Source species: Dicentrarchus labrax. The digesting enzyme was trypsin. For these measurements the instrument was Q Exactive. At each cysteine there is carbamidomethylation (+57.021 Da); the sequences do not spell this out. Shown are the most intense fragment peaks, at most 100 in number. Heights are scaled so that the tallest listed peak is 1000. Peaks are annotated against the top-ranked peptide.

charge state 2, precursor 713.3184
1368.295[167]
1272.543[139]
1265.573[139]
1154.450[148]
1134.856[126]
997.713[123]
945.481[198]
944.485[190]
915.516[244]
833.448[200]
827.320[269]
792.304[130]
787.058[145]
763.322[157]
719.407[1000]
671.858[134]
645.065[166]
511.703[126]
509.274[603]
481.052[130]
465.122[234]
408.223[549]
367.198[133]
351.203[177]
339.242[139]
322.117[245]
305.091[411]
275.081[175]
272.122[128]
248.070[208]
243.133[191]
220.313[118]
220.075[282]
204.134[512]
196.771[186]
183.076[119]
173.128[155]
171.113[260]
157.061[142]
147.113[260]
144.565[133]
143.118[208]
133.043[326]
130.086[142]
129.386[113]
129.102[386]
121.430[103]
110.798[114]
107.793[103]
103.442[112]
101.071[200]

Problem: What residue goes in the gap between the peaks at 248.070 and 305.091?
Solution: Here the gap is 57.021, a match for glycine (G) with its residue mass of 57.021.

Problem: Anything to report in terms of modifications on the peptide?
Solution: The answer is no.

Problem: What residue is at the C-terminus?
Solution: K, that is, lysine.

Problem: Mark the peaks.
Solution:
immonium Q: 101.071
y1-H2O: 129.102
y1-NH3: 130.086
a1: 133.043
y1: 147.113
y2: 204.134
a2: 220.075
b2: 248.070
b3: 305.091
y3: 351.203
y4: 408.223
b4: 465.122
y5: 509.274
y7: 719.407
y8: 833.448
y9-NH3: 944.485
y9-NH3 13C: 945.481

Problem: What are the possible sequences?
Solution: CSGCQNPITGFGK
Posterior probability: 0.99
Other possibilities: none in contention

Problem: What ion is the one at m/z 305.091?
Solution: The peak at m/z 305.091 is assigned to b3, which represents the first 3 residues (CSG), charge 1+.

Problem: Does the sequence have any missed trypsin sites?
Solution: No missed cleavages.

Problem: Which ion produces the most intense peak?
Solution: For m/z 719.407, the assignment is y7: the last 7 residues (PITGFGK), charge 1+.

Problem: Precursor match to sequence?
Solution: The calculated m/z is 713.3161, so the error is +3.2 ppm.